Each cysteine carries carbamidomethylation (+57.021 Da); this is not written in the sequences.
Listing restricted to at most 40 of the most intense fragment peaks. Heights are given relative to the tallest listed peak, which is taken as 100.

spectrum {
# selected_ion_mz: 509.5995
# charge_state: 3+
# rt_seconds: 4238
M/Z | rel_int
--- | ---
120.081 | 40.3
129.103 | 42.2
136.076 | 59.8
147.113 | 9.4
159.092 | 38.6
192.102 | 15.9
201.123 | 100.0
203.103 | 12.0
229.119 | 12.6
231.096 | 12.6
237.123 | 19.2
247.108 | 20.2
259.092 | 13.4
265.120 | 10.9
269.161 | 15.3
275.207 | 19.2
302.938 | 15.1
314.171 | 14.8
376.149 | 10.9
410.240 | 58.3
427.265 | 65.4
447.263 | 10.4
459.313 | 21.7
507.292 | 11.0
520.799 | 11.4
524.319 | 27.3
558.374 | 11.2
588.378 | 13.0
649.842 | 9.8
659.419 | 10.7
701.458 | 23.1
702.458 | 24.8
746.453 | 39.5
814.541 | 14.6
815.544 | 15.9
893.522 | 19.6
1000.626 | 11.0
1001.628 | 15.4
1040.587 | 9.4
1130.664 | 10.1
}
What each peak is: 558.374 (y5), 659.419 (y6 +T), 746.453 (y7 +S), 893.522 (y8 +F), 447.263 (y8^2), 1040.587 (y9 +F), 520.799 (y9^2), 649.842 (y11^2 +EE), 229.119 (b2 +DL), 201.123 (a2), 120.081 (imm. F)
ID: DLEEFFSTVGKVR (confident)
PTMs: none; Elemental formula: C69H107N17O22; Theoretical neutral mass: 1525.7777 Da; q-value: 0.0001; Neutral mass: 1525.777 Da; Order taken from the database: D1-L2, V9-R13

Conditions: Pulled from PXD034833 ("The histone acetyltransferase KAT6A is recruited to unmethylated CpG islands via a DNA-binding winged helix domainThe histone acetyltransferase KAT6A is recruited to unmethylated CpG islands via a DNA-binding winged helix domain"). organism=Homo sapiens. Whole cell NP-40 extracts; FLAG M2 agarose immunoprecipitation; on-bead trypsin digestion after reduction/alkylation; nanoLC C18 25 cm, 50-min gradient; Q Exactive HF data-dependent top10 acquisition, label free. Sample conditions: strain: HEK293; material: cells; extract: FLAG immunoprecipitation. The proteins had been digested by trypsin. Instrument: Q Exactive HF; fragmentation: HCD.